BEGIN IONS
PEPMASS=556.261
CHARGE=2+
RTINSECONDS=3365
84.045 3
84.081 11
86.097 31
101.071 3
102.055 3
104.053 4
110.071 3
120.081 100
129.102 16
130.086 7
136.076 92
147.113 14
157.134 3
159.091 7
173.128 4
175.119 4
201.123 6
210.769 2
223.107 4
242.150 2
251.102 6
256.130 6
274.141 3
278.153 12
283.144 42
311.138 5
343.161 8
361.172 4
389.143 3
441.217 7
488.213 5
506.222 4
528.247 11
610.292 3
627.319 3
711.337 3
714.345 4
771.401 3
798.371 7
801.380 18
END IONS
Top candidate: FYSSVSYMK
Certainty: high, 99%
Chemical formula: C52H74N10O15S
Intensity explained: 78%
Bonds covered: 7 of 8
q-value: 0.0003
Fragment ions: [(147.113, "y1"), (278.153, "y2"), (441.217, "y3"), (528.247, "y4"), (627.319, "y5"), (714.345, "y6"), (801.380, "y7"), (311.138, "b2"), (129.102, "y1-18"), (130.086, "y1-17"), (610.292, "y5-17"), (283.144, "a2"), (223.107, "internal YS-28"), (251.102, "internal YS"), (256.130, "internal SSV-18"), (274.141, "internal SSV"), (361.172, "internal SSVS"), (84.081, "imm(K-17)"), (104.053, "imm(M)"), (120.081, "imm(F)"), (136.076, "imm(Y)")]

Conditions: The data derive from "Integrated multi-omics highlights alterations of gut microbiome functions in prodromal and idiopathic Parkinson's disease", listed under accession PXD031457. Fecal proteins reduced (DTT), alkylated (iodoacetamide), SP3 bead clean-up, trypsin digestion, two peptide elution fractions; nanoLC on Acclaim PepMap C18 coupled via TriVersa NanoMate to Q Exactive HF, full MS 350-1550 m/z at 120,000 resolution, label-free. Cleavage enzyme: trypsin. Instrument of acquisition: Q Exactive HF.